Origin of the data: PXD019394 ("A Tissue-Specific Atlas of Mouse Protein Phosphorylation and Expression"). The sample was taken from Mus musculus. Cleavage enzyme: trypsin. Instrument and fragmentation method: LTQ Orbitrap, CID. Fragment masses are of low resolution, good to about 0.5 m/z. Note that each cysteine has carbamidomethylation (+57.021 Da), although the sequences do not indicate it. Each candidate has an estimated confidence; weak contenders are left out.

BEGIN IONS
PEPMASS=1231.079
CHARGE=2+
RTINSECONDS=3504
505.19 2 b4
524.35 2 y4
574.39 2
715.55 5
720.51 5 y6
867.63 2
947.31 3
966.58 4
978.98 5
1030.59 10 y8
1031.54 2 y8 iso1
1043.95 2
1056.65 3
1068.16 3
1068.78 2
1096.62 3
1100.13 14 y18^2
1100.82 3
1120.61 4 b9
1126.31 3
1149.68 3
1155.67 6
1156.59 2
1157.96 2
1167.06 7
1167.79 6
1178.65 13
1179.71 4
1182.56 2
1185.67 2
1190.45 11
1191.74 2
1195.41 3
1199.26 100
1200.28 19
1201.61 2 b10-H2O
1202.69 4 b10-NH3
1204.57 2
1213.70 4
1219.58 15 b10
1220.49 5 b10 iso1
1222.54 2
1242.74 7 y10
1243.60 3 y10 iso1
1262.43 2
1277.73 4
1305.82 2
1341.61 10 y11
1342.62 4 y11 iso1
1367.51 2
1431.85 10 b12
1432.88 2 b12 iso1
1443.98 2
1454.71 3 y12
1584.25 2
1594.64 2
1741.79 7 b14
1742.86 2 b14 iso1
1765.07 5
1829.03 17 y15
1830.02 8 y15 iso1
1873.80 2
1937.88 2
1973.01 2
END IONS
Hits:
1) M(+15.99)DLEKPNYIVPDYM(+15.99)PVVYDK (fairly confident, 90%)
PTMs: oxidation on M1 and oxidation on M14
Elemental formula: C112H169N23O35S2
Monoisotopic mass: 2460.1593 Da
Bond coverage: 9 of 19
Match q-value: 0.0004
Source protein: Cytoplasmic dynein 1 heavy chain 1 (Dync1h1, Q9JHU4)
Measured neutral mass: 2460.143 Da
Order taken from the database: M1-D2, L3-E4, P6-Y8, P11-D12, Y13-M14, P15-V16, V17-K20